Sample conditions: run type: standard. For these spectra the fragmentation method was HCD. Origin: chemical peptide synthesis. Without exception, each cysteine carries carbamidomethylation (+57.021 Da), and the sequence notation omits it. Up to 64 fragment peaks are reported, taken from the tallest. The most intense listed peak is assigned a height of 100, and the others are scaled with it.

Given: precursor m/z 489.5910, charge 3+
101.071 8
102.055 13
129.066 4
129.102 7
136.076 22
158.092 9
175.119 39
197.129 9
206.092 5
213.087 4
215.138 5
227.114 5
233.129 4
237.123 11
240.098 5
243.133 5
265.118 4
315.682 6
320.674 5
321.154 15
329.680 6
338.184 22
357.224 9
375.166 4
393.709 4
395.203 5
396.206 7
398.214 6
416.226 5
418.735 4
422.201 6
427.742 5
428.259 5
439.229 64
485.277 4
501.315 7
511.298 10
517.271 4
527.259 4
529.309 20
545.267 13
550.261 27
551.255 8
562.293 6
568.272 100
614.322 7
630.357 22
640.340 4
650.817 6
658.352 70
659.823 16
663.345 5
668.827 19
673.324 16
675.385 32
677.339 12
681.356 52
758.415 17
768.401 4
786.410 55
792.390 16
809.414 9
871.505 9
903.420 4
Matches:
* LSRATEQLETYR - high
Modified residues: none | Chemical formula: C62H103N19O22 | Error: -0.9 ppm | Matched intensity: 78% | Precursor neutral mass: 1465.751 Da
Identified fragments: 568.272 is y4, 658.352 is b6, 439.229 is y3, 786.410 is b7, 681.356 is y5, 175.119 is y1, 550.261 is y4-H2O, 136.076 is immonium Y, 630.357 is a6, 338.184 is y2, 529.309 is b5, 668.827 is y11-NH3++, 758.415 is a7, 792.390 is y6-NH3, 321.154 is y2-NH3, 102.055 is immonium E, 677.339 is y11++, 237.123 is int. TY-CO, 511.298 is b5-H2O, 158.092 is y1-NH3, 809.414 is y6, 357.224 is b3, 101.071 is immonium Q, 501.315 is a5, 396.206 is y6-H2O++, 329.680 is b6++, 422.201 is y3-NH3, 243.133 is int. LE, 320.674 is b6-H2O++, 663.345 is y5-H2O, 215.138 is int. LE-CO, 428.259 is b4, 416.226 is int. SRAT, 265.118 is int. TY, 393.709 is b7++, 768.401 is b7-H2O, 640.340 is b6-H2O